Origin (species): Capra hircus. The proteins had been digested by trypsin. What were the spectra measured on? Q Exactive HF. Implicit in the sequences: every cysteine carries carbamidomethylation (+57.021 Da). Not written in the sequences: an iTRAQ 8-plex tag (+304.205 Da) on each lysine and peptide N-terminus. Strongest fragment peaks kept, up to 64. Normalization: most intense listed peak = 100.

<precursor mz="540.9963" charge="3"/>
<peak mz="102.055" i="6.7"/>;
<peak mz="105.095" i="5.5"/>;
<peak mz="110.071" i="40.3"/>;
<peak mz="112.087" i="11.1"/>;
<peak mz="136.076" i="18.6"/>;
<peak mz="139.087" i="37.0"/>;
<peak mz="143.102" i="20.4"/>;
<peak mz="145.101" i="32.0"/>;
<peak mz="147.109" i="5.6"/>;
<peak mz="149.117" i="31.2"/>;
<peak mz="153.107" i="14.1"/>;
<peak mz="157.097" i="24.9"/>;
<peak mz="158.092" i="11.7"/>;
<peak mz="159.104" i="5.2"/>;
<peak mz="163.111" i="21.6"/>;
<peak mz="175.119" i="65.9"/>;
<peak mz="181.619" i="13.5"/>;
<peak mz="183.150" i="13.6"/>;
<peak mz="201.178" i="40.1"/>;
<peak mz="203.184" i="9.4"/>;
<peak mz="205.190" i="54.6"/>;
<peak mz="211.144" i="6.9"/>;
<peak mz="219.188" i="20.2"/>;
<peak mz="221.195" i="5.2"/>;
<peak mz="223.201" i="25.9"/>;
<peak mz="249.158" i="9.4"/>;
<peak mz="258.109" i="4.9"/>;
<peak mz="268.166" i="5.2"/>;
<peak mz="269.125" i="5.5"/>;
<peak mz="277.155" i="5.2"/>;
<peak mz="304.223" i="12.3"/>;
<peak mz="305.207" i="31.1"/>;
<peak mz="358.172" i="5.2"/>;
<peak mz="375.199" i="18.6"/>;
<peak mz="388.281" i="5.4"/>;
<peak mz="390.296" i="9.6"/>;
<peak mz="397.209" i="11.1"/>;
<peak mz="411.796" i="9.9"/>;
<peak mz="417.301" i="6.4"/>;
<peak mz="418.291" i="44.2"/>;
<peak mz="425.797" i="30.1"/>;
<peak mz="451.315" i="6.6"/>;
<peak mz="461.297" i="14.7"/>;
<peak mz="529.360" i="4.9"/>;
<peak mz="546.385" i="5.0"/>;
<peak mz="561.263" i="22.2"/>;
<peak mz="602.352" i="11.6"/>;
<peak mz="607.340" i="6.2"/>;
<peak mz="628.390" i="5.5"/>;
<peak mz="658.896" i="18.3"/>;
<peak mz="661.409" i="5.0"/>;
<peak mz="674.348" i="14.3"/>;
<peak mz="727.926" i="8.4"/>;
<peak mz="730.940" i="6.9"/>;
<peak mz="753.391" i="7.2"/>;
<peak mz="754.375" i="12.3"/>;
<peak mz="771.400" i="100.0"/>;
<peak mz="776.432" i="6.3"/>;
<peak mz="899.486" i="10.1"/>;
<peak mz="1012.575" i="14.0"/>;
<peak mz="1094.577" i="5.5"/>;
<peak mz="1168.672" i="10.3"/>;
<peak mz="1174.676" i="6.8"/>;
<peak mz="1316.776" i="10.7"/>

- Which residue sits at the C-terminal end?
  R = arginine.

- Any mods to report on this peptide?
  No reportable modification.

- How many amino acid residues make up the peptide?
  Residues: 9.

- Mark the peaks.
  175.119 = y1 +R | 375.199 = y3 +AE | 561.263 = y5 +GE | 674.348 = y6 +L | 771.400 = y7 +P | 602.352 = y8++ +K | 158.092 = y1-NH3 | 358.172 = y3-NH3 | 753.391 = y7-H2O | 754.375 = y7-NH3 | 258.109 = internal-GEA | 268.166 = internal-PLG | 397.209 = internal-PLGE | 102.055 = E immonium | 112.087 = R-NH3 immonium

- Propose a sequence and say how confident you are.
  LKPLGEAER
Certainty: 0.99
Could also be: none